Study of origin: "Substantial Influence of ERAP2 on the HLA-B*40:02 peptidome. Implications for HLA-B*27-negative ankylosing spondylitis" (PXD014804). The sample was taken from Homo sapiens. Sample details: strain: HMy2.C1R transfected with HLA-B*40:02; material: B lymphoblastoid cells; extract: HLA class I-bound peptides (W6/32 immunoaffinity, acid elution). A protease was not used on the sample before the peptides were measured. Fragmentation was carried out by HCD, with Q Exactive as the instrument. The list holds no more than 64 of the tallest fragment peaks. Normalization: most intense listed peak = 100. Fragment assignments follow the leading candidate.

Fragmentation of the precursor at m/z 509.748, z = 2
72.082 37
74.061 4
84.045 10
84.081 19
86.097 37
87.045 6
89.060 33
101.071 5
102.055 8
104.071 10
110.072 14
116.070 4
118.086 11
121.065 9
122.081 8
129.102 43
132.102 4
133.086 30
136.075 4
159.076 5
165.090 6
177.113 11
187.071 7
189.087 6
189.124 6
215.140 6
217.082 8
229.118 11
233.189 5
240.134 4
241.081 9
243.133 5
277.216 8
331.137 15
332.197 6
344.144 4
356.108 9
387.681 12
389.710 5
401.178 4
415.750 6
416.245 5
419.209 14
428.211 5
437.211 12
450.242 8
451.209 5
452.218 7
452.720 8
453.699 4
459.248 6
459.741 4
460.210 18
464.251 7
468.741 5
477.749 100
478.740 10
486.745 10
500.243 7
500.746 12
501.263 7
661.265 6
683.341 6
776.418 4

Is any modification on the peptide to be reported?
Yes (cyclisation to pyroglutamate on the N-terminus and oxidation on M7).

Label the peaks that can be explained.
477.749,prec-CH4SO^2
72.082,immonium V
84.081,immonium K-NH3
500.746,prec-H2O^2
118.086,y_1
84.045,a_1
241.081,b_2
356.108,b_3
102.055,immonium E
464.251,y_4
332.197,y_6^2
189.124,y_2
683.341,b_6
101.071,immonium Q
389.710,y_7^2
451.209,b_8^2

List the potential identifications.
(-17.03)-QEDAKKM(+15.99)AV [0.99]

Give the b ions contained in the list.
b2, b3, b6 and b8.

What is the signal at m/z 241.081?
That's b_2 at m/z 241.081, in other words the first 2 residues (QE), charge 1+.

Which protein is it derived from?
G/T mismatch-specific thymine DNA glycosylase (TDG, Q13569), residues 321 to 329.

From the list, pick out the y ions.
y1, y2, y4, y6 and y7.